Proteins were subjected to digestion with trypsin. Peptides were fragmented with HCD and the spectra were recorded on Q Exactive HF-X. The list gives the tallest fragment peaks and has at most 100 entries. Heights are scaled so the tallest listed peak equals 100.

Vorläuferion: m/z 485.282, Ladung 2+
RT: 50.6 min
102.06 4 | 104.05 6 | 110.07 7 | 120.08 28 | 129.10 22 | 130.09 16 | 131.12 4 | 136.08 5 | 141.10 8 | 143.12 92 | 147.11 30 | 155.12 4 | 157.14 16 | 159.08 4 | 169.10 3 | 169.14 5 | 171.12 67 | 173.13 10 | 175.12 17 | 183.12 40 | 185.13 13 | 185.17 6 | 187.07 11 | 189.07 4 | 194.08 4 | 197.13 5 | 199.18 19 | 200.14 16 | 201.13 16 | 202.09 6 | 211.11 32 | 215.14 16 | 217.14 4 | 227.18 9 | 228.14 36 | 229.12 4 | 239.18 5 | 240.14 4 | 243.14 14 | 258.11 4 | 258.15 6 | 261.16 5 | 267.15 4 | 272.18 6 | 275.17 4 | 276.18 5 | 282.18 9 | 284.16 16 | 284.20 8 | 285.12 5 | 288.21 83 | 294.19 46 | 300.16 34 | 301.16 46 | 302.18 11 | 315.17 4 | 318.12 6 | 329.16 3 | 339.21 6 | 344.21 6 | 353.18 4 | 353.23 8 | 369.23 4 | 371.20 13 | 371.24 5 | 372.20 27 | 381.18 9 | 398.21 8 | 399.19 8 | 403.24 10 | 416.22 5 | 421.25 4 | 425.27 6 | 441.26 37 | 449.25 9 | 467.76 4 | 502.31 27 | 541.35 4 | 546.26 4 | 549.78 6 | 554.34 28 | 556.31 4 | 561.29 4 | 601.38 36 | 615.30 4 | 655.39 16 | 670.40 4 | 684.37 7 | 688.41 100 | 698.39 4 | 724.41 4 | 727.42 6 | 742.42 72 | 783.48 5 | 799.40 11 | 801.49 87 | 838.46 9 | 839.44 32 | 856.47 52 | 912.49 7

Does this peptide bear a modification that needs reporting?
None.

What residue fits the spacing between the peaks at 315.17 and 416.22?
Delta = 101.05; match: threonine (T) (residue mass 101.05).

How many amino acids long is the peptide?
It contains 8 residues.

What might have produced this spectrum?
{"LNSTLFFK": "confident"}

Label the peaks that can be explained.
* 120.08 = immonium F
* 129.10 = y1-H2O
* 130.09 = y1-NH3
* 147.11 = y1
* 200.14 = a2
* 211.11 = b2-NH3
* 228.14 = b2
* 276.18 = y2-H2O
* 284.16 = internal-STL-H2O
* 294.19 = y2
* 302.18 = internal-STL
* 315.17 = b3
* 398.21 = b4-H2O
* 399.19 = b4-NH3
* 416.22 = b4
* 441.26 = y3
* 449.25 = internal-STLF
* 554.34 = y4
* 655.39 = y5
* 724.41 = y6-H2O
* 742.42 = y6
* 838.46 = y7-H2O
* 839.44 = y7-NH3
* 856.47 = y7

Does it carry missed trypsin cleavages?
No site was missed.

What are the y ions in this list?
y1, y2, y3, y4, y5, y6 and y7.

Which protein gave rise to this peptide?
LytTR family transcriptional regulator DNA-binding domain-containing protein (RAK27_17940, A0AAW9K417, Carnobacterium maltaromaticum), residues 187 to 194.